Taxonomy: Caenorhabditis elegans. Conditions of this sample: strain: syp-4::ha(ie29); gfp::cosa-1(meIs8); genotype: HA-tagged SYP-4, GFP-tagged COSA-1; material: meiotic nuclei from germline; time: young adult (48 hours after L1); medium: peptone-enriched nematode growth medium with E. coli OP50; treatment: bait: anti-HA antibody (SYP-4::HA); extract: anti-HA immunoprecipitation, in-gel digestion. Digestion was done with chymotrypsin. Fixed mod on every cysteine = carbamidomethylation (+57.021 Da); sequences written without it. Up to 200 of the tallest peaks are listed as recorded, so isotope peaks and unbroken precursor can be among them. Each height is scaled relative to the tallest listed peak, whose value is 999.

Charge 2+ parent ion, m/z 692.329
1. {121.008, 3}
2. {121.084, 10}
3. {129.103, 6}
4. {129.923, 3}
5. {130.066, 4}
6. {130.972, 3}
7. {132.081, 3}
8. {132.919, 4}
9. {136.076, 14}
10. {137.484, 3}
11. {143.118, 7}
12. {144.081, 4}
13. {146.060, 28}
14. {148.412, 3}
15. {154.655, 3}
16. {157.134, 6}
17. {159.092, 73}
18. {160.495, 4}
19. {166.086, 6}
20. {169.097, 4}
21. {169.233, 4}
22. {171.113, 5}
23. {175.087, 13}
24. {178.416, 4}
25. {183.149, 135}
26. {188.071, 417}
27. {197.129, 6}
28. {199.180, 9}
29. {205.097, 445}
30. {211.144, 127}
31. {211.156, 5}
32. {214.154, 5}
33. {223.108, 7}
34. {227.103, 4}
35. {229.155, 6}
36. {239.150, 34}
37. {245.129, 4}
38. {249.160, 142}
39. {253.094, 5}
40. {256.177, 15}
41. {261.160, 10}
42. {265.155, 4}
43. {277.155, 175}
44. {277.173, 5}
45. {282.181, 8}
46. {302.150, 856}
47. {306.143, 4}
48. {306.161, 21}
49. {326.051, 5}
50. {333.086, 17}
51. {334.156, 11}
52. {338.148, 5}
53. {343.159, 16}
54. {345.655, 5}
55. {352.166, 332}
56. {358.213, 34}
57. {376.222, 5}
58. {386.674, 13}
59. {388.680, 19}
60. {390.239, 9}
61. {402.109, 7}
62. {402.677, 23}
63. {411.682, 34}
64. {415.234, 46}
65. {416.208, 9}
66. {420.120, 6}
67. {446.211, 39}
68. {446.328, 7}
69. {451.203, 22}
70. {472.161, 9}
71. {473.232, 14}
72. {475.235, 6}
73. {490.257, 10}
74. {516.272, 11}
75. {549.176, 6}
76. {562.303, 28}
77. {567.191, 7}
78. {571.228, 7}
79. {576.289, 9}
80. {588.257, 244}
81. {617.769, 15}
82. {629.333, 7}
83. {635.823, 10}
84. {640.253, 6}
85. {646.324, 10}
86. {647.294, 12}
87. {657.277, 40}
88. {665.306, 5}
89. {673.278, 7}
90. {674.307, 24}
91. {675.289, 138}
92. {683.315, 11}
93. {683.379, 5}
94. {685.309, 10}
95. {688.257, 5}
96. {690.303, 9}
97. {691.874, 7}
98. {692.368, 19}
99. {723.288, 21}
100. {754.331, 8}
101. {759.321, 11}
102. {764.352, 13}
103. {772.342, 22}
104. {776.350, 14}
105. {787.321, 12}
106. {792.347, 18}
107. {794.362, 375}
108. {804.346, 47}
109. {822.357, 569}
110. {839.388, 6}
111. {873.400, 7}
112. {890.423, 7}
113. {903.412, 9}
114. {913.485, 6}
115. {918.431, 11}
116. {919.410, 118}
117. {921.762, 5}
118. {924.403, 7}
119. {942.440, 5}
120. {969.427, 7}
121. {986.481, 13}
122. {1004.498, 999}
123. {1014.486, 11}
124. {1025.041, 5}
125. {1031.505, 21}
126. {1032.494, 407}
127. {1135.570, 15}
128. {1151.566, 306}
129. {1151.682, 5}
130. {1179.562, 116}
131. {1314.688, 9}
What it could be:
* VRCGDSFPIFW (firm, 99%)
Calculated mass: 1382.6441 Da; Bonds covered: 9 of 10
Fragment ions: [(159.092, "W immonium"), (183.149, "int PI-CO"), (205.097, "y1"), (211.144, "int PI"), (239.150, "b2-NH3"), (245.129, "int FP"), (256.177, "b2"), (261.160, "int IF"), (333.086, "int CGD"), (334.156, "y2-H2O"), (338.148, "b6^2"), (352.166, "y2"), (358.213, "int FPI"), (402.677, "b7-H2O^2"), (411.682, "b7^2"), (416.208, "b3"), (420.120, "int CGDS"), (451.203, "b8-H2O^2"), (473.232, "b4"), (562.303, "y4"), (571.228, "b5-NH3"), (588.257, "b5"), (647.294, "a6"), (657.277, "b6-H2O"), (675.289, "b6"), (794.362, "a7"), (804.346, "b7-H2O"), (822.357, "b7"), (919.410, "b8"), (1004.498, "a9"), (1014.486, "b9-H2O"), (1032.494, "b9"), (1151.566, "a10"), (1179.562, "b10")]